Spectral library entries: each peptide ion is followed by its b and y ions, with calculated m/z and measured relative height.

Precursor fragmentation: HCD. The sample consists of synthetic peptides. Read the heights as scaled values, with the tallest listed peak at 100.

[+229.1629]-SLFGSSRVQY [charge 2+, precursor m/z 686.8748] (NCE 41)
182.081|19 y1
310.140|13 y2
317.202|100 b1
409.208|3 y3
430.286|85 b2
482.774|53 b7^2
532.309|4 b8^2
565.309|9 y4
577.355|67 b3
596.338|15 b9^2
634.376|77 b4
652.341|10 y5
721.408|68 b5
739.373|8 y6
796.395|35 y7
808.440|35 b6
943.463|49 y8
1056.547|33 y9

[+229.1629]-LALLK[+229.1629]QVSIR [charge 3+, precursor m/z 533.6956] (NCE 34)
175.119|94 y1
288.203|5 y2
343.254|23 b1
375.235|7 y3
414.291|14 b2
474.303|6 y4
480.314|8 y6^2
499.362|45 b5^2
527.375|20 b3
536.856|18 y7^2
563.392|67 b6^2
593.398|17 y8^2
602.362|6 y5
612.926|53 b7^2
628.916|61 y9^2
640.460|5 b4
656.442|100 b8^2
712.984|46 b9^2

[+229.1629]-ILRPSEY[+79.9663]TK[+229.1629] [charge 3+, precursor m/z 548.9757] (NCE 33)
306.723|100 b3^2
343.254|34 b1
355.250|9 b4^2
376.276|47 y1
398.766|80 b5^2
456.338|24 b2
463.287|40 b6^2
477.323|61 y2
517.244|36 y6^2
612.439|22 b3
635.326|8 b8^2
651.836|14 y8^2
720.353|57 y3
849.396|24 y4
936.428|12 y5
1033.480|28 y6

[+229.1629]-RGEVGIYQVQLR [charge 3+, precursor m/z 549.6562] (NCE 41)
175.119|82 y1
193.639|10 b1^2
222.150|6 b2^2
286.671|68 b3^2
288.203|19 y2
336.206|7 b4^2
364.716|87 b5^2
386.271|6 b1
416.262|34 y3
421.258|50 b6^2
443.293|2 b2
488.782|19 y8^2
502.790|57 b7^2
515.330|74 y4
566.819|81 b8^2
572.335|23 b3
616.353|14 b9^2
643.389|76 y5
671.404|8 b4
680.383|6 b10^2
728.425|69 b5
736.925|6 b11^2
806.452|100 y6
841.509|30 b6
919.536|9 y7
976.557|36 y8
1004.573|19 b7
1075.626|8 y9
1132.631|12 b8
1261.690|6 y11

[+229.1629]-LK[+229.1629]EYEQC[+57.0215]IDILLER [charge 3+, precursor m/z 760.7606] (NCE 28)
175.119|56 y1
304.162|6 y2
343.254|8 b1
350.760|9 b2^2
415.281|49 b3^2
417.246|9 y3
496.813|27 b4^2
516.281|2 y8^2
530.330|10 y4
561.334|58 b5^2
580.311|2 y9^2
625.363|44 b6^2
643.414|67 y5
705.379|36 b7^2
758.441|15 y6
819.434|100 b9^2
829.555|2 b3
871.525|7 y7
875.976|22 b10^2
932.518|15 b11^2
969.514|5 y13^2
989.060|7 b12^2
1031.555|8 y8
1053.582|14 b13^2
1121.661|2 b5
1159.614|4 y9
1288.657|3 y10
1451.720|2 y11

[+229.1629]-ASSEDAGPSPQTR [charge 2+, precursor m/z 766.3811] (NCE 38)
175.119|26 y1
276.167|5 y2
301.207|28 b1
388.239|15 b2
475.271|8 b3
501.278|17 y4
604.314|15 b4
685.363|7 y6
719.341|96 b5
742.384|18 y7
790.378|17 b6
813.421|100 y8
847.399|31 b7
928.448|10 y9
1031.484|22 b9
1057.491|6 y10
1144.523|5 y11
1231.555|14 y12
1357.643|5 b12

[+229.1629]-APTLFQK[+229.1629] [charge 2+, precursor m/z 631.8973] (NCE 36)
301.207|99 b1
376.276|31 y1
398.260|3 b2
481.797|13 y6^2
499.308|11 b3
504.334|29 y2
612.392|17 b4
651.403|37 y3
759.460|13 b5
764.487|15 y4
865.534|9 y5
887.519|9 b6
962.587|100 y6

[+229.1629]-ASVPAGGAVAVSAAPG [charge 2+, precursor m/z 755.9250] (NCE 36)
173.092|86 y2
244.129|8 y3
301.207|8 b1
388.239|10 b2
487.308|35 b3
655.398|8 b5
712.419|6 b6
769.441|30 b7
840.478|100 b8
939.546|21 b9
1010.583|21 b10
1109.652|5 b11
1196.684|3 b12
1267.721|5 b13

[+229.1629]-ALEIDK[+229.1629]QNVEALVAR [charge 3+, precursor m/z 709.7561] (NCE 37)
175.119|51 y1
246.156|8 y2
301.207|27 b1
345.224|5 y3
414.291|15 b2
458.309|4 y4
529.346|27 y5
543.334|32 b3
564.855|16 b6^2
628.884|19 b7^2
656.418|9 b4
658.388|14 y6
678.912|100 y10^2
685.906|35 b8^2
735.440|17 b9^2
736.425|11 y11^2
757.457|10 y7
771.445|50 b5
792.967|18 y12^2
799.961|46 b10^2
835.480|68 b11^2
857.488|14 y13^2
871.500|13 y8
892.022|34 b12^2
914.031|21 y14^2
941.556|12 b13^2
977.075|25 b14^2
999.558|10 y9
1356.816|2 y10
1471.843|1 y11

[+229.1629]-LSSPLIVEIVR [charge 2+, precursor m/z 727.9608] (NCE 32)
175.119|3 y1
343.254|4 b1
387.271|2 y3
430.286|2 b2
517.318|2 b3
728.466|100 y6
840.539|2 b6
938.603|1 y8
939.608|1 b7
1068.650|1 b8
1112.667|2 y10